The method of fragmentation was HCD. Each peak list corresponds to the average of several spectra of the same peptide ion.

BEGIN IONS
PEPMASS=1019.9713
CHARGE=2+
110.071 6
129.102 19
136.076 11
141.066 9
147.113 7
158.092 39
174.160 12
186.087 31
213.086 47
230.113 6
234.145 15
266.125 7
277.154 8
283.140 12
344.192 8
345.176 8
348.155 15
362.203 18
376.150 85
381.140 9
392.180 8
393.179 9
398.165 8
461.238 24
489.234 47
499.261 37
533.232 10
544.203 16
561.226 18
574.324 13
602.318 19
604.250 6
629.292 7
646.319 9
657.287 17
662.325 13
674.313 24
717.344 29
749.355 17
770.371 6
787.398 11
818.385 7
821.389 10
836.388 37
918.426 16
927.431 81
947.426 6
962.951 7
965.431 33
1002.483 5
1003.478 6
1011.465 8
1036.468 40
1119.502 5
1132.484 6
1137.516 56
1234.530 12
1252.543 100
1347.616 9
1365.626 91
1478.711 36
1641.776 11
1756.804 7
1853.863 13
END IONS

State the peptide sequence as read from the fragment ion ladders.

With a charge of 2+, the precursor at m/z 1019.9713 amounts to 2037.928 Da as a neutral molecule.

y series from the C-terminal end, starting value H2O + H+ (19.018):
y1 147.113: +128.095 = K
y2 234.145: +87.032 = S
y3 362.203: +128.058 = Q
y4 499.261: +137.058 = H
y5 662.325: +163.064 = Y
y6 749.355: +87.030 = S
y7 836.388: +87.033 = S
y8 965.431: +129.043 = E
y9 1036.468: +71.037 = A
y10 1137.516: +101.048 = T
y11 1252.543: +115.027 = D
y12 1365.626: +113.083 = L/I
y13 1478.711: +113.085 = L/I
y14 1641.776: +163.065 = Y
y15 1756.804: +115.028 = D
y16 1853.863: +97.059 = P
Going from the last y ion to the whole peptide (MH+): 185.07 = maybe A + N, or G + Q; order not shown

b ladder, starting at 1.007 for a proton, read from the N-terminus:
b2 186.087: +185.080 = maybe A + N, or G + Q; order not shown
b3 283.140: +97.053 = P
b4 398.165: +115.025 = D
b5 561.226: +163.061 = Y
b6 674.313: +113.087 = L/I
b7 787.398: +113.085 = L/I
b9 1003.478: +216.080 = maybe C + L/I, or D + T, or E + S; order not shown

The steps fix [185.080]PDYLLDTAESSYHQSK, where a mass stands for residues that they leave open. L stands for leucine or isoleucine, which have the same mass.

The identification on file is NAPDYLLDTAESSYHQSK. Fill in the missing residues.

NA accounts for the 185.080 gap (calc. 185.080).
Whole peptide: calculated 2037.928 Da, measured 2037.928.

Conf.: high
Explained peaks: {"147.11": "y1", "234.15": "y2", "362.20": "y3", "499.26": "y4", "662.33": "y5", "749.36": "y6", "836.39": "y7", "965.43": "y8", "1036.47": "y9", "1137.52": "y10", "1252.54": "y11", "1365.63": "y12", "1478.71": "y13", "1641.78": "y14", "821.39": "y14^2+", "1756.80": "y15", "1853.86": "y16", "927.43": "y16^2+", "962.95": "y17^2+", "186.09": "b2", "283.14": "b3", "398.17": "b4", "561.23": "b5", "674.31": "b6", "787.40": "b7", "1003.48": "b9", "129.10": "y1-H2O", "344.19": "y3-H2O", "345.18": "y3-NH3", "818.39": "y7-H2O", "947.43": "y8-H2O", "1119.50": "y10-H2O", "1234.53": "y11-H2O", "1347.62": "y12-H2O", "918.43": "y16-H2O^2+", "381.14": "b4-NH3", "544.20": "b5-NH3", "657.29": "b6-NH3", "770.37": "b7-NH3", "158.09": "a2", "533.23": "a5", "646.32": "a6", "1011.47": "prec-NH3^2+", "213.09": "internal PD", "266.13": "internal HQ", "277.15": "internal YL", "376.15": "internal PDY", "392.18": "internal DYL", "489.23": "internal PDYL", "602.32": "internal PDYLL", "717.34": "internal PDYLLD", "110.07": "immonium H", "136.08": "immonium Y"}